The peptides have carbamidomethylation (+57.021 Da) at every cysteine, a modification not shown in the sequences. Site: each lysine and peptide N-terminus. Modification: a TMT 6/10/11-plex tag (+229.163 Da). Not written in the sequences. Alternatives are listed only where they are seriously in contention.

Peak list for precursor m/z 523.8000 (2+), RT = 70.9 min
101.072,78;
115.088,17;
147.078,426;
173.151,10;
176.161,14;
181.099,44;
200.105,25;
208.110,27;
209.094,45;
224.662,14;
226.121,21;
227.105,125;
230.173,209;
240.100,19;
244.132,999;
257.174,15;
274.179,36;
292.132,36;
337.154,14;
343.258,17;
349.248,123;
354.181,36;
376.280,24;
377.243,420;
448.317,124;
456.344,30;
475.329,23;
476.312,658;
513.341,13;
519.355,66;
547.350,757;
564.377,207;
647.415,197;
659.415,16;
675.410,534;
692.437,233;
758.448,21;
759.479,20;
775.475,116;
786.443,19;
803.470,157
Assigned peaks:
* 147.078 = y1+ +Q
* 244.132 = y2+ +P
* 377.243 = b1+ +F
* 476.312 = b2+ +V
* 547.350 = b3+ +A
* 675.410 = b4+ +Q
* 803.470 = b5+ +Q
* 226.121 = y2-H2O+
* 227.105 = y2-NH3+
* 354.181 = y3-H2O+
* 786.443 = b5-NH3+
* 349.248 = a1+
* 448.317 = a2+
* 519.355 = a3+
* 647.415 = a4+
* 775.475 = a5+
* 200.105 = AQ internal
* 101.072 = imm(Q)
* 230.173 = tag ion
Plausible peptides:
1. FVAQQPQ	99%
Mods: only the fixed ones
Precursor mass error: +9.1 ppm
Intensity explained: 85%
Backbone bonds with an ion: 6 of 6
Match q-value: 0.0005
Protein: Carbon monoxide dehydrogenase (Dhaf_2798, B8FXA3)
Residues: 52-58
Taxon: Desulfitobacterium hafniense
Specificity: one end was not made by the enzyme

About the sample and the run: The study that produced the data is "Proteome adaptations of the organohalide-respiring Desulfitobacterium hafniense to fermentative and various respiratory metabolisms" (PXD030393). Biological source: Desulfitobacterium hafniense DCB-2. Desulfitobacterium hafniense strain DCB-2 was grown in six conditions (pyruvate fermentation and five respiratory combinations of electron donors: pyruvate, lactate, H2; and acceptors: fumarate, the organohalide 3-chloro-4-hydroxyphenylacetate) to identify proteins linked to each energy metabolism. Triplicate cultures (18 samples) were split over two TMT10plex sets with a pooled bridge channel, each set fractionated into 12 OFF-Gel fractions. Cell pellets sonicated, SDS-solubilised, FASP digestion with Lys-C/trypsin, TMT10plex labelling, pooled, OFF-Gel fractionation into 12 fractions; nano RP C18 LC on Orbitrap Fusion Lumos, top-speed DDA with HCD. The sample: strain: DCB-2; material: cells; extract: OFF-Gel peptide fraction; fraction: 06. Proteolytic enzyme: trypsin. Mass spectrometer: Orbitrap Fusion Lumos. Fragmentation method: HCD.